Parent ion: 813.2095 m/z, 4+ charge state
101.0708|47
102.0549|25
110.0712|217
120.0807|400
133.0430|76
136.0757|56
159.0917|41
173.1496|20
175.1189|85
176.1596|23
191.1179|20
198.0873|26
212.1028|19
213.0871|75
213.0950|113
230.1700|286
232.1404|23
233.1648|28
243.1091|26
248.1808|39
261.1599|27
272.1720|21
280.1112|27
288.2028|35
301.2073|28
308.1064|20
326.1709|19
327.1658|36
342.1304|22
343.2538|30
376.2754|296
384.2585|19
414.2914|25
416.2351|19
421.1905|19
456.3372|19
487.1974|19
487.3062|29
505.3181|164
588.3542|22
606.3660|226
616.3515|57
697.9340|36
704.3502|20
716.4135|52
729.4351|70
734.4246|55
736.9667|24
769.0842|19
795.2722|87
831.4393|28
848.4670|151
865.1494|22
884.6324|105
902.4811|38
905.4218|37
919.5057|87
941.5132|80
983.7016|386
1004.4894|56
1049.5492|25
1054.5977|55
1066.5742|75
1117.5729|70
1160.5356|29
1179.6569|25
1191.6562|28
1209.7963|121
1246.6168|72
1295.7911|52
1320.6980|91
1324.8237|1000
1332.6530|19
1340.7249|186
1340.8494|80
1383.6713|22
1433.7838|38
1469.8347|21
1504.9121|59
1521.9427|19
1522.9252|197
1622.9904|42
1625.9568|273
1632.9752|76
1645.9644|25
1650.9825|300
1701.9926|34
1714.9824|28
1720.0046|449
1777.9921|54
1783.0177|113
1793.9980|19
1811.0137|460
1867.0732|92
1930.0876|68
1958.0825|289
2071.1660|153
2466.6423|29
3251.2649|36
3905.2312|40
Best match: (+229.16)-AILK(+229.16)VPEDPTQC(+57.02)FLLFANQTEK(+229.16) [secure]
Modifications: a TMT 6/10/11-plex tag on the N-terminus, a TMT 6/10/11-plex tag on K4, carbamidomethylation on C12 and a TMT 6/10/11-plex tag on K22
Molecular formula: C140[13C]12H244N31[15N]3O41S
Monoisotopic mass: 3248.8088 Da
Share of listed intensity explained: 65%
Backbone bonds with an ion: 18 of 21
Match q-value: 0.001
Protein's organism: Homo sapiens
Residues the ladder does not order: L3-K4, P6-E7, P9-T10
Identified fragments:
immonium Q 101.07
immonium E 102.05
immonium F 120.08
immonium C(cam) 133.04
internal-DP 213.09
tag ion 230.17
internal-FL-28 233.16
internal-NQ 243.11
internal-FL 261.16
internal-C(+57.02)F-28 280.11
b1 301.21
internal-C(+57.02)F 308.11
internal-VPE 326.17
internal-PTQ 327.17
internal-PED 342.13
y1 376.28
b2 414.29
internal-C(+57.02)FL 421.19
internal-PTQC(+57.02) 487.20
y2-18 487.31
y2 505.32
y3-18 588.35
y3 606.37
y4-18 716.41
y4 734.42
y5-17 831.44
y5 848.47
b4 884.63
y6-17 902.48
y6 919.51
b5 983.70
y7-17 1049.55
y7 1066.57
y8 1179.66
b7 1209.80
b8 1324.82
b10-18 1504.91
b10 1522.93
a11 1622.99
b11-18 1632.98
b11 1650.98
a12 1783.02
b12-17 1794.00
b12 1811.01
a13 1930.09
b13 1958.08
b14 2071.17

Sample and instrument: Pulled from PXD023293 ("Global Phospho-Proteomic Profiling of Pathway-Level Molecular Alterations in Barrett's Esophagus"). organism=Homo sapiens. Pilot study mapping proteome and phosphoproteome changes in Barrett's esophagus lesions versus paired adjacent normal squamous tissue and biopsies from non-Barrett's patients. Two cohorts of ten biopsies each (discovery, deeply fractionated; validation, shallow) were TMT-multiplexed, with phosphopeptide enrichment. Experimental condition: material: esophageal biopsy; multiplexed: Barrett's esophagus, paired adjacent normal and non-Barrett's control biopsies. The protease here was trypsin. The instrument in this experiment was Q Exactive HF-X. Charge deconvolution was applied to those fragments whose charge was readable.